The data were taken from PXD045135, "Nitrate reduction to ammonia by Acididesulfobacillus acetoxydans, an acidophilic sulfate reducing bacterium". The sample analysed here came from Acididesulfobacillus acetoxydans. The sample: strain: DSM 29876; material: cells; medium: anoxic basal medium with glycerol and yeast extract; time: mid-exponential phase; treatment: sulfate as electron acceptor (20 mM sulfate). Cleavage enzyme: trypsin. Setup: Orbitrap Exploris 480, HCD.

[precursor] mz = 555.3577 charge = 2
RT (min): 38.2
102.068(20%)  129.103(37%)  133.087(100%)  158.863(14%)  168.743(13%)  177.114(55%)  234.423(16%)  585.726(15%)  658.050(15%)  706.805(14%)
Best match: KVPEALAILR
Match confidence: 60%
Fragment matches: no assignments